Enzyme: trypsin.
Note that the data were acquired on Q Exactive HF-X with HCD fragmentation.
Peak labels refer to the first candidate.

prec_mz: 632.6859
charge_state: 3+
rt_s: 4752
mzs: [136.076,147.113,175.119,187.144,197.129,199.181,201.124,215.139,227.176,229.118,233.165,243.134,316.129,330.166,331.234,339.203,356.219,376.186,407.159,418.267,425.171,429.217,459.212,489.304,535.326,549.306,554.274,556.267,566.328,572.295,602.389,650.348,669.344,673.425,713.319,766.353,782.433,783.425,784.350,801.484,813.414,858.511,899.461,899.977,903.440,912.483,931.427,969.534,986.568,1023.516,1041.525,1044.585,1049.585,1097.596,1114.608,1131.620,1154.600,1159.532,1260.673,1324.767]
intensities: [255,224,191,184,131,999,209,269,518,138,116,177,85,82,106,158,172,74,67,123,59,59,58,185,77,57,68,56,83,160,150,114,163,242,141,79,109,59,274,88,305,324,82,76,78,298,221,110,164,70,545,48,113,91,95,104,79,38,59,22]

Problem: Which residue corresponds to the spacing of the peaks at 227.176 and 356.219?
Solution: The spacing comes out at 129.043. That corresponds to glutamate (E), residue mass 129.043.

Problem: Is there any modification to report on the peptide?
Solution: No, there is none to report.

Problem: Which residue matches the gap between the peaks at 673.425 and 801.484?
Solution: gap=128.059; residue=glutamine (Q); residue mass=128.059

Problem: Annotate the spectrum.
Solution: 147.113 y1 | 199.181 a2 | 201.124 y4-NH3 2+ | 215.139 int. LE-CO | 227.176 b2 | 243.134 int. LE | 331.234 y3 | 339.203 int. PLQ | 356.219 b3 | 418.267 y4 | 459.212 int. LETD | 489.304 y5 | 549.306 y11-NH3 2+ | 572.295 b5 | 602.389 y6 | 669.344 b6 | 673.425 y7 | 782.433 b7 | 801.484 y8 | 858.511 y9 | 969.534 y10-NH3 | 986.568 y10 | 1097.596 y11-NH3 | 1324.767 y13

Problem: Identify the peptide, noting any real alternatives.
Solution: ILETDPLQQGQALASALK [99%]

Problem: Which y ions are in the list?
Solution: y1, y3, y4, y5, y6, y7, y8, y9, y10 and y13.

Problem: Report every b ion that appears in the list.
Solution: b2, b3, b5, b6 and b7.

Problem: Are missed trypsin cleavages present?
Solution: Zero.